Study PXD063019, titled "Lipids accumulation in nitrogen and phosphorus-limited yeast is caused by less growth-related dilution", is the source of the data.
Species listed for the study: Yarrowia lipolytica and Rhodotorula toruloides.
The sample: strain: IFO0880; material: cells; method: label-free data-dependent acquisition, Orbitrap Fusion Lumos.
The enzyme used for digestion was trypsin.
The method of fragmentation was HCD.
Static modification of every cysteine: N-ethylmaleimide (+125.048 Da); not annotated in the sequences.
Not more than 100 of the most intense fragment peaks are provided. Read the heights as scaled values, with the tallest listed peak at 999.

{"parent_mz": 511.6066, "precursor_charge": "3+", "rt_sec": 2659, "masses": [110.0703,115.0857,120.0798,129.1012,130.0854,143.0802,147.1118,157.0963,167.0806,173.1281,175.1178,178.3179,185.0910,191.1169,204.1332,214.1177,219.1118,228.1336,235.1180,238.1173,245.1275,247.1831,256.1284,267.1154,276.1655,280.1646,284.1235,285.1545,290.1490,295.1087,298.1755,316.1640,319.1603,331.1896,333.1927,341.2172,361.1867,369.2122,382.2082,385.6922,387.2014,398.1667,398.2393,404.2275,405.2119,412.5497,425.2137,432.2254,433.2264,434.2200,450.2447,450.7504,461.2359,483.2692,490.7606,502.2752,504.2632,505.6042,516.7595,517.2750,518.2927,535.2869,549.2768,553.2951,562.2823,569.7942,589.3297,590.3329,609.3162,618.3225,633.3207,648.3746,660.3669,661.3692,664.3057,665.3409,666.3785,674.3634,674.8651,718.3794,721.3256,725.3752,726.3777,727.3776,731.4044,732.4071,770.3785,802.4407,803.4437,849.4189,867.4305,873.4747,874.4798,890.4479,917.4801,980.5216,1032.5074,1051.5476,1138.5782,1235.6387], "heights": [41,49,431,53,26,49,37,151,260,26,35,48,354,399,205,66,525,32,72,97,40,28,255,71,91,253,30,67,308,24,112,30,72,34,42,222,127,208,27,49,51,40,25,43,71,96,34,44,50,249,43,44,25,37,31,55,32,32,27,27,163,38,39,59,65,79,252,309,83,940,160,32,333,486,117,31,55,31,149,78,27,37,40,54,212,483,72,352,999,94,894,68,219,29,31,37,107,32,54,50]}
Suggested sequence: PSLPSAIPHATAAN[Deamidated]GK (confidence 99%)
Modified residues: deamidation on N14 | Theoretical neutral mass: 1531.7995 Da | Precursor mass error: -1.0 ppm | Observed mass: 1531.798 Da | Residues whose order the peaks leave open: none
Ion assignments:
* 618.3225 = y13++
* 867.4305 = y9
* 185.0910 = b2
* 167.0806 = b2-H2O
* 256.1284 = int. PSA
* 280.1646 = b3-H2O
* 434.2200 = y9++
* 369.2122 = int. LPSA
* 204.1332 = y2
* 633.3207 = y7
* 157.0963 = a2
* 674.8651 = y14++
* 298.1755 = b3
* 238.1173 = int. PSA-H2O
* 412.5497 = y13+++
* 849.4189 = y9-H2O
* 609.3162 = y13-H2O++
* 569.7942 = y12++
* 718.3794 = y15++
* 319.1603 = y3
* 770.3785 = y8
* 562.2823 = y6
* 553.2951 = b6
* 666.3785 = b7
* 1138.5782 = y12
* 129.1012 = y1-H2O
* 1235.6387 = y13
* 385.6922 = y8++
* 450.7504 = b9++
* 450.2447 = y14+++
* 110.0703 = imm. H
* 549.2768 = int. PHATAA
* 535.2869 = b6-H2O
* 147.1118 = y1
* 980.5216 = y10
* 425.2137 = y9-H2O++
* 648.3746 = b7-H2O
* 505.6042 = p-H2O+++
* 1051.5476 = y11
* 490.7606 = y10++
* 665.3409 = b14++
* 517.2750 = y11-H2O++
* 130.0854 = y1-NH3
* 461.2359 = y5